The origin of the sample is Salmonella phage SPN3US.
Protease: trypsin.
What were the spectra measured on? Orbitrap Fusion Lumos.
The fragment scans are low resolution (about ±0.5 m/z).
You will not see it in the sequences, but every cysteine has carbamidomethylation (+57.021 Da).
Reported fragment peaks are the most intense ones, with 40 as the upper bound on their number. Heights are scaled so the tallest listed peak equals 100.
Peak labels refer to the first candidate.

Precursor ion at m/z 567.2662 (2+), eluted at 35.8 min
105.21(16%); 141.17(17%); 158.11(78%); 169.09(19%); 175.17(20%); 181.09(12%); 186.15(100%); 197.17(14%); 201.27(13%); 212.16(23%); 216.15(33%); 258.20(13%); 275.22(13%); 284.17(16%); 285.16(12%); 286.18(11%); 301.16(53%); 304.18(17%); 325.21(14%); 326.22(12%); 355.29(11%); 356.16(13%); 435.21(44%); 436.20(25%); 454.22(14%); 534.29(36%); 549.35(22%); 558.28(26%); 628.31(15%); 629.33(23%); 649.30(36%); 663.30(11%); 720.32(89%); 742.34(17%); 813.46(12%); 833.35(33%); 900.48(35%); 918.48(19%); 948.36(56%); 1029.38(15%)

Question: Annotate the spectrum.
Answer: y2 +QK = 275.22, y3 +C = 435.21, y4 +V = 534.29, y5 +D = 649.30, y5^2 = 325.21, y6 +A = 720.32, y7 +I = 833.35, y8 +D = 948.36, b2 +NA = 186.15, b3 +D = 301.16, y2-17 = 258.20, b2-17 = 169.09, b3-17 = 284.17, a2 = 158.11, p-18^2 = 558.28

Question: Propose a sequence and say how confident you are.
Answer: NADIADVCQK, 99%

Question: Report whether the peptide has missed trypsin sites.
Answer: Missed sites: 0.

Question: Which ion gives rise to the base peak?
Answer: m/z 186.15: b2, the first 2 residues (NA), charge 1+.

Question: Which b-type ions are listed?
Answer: b2 and b3.

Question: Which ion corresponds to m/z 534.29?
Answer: At m/z 534.29: y4, corresponding to the last 4 residues (VCQK), charge 1+.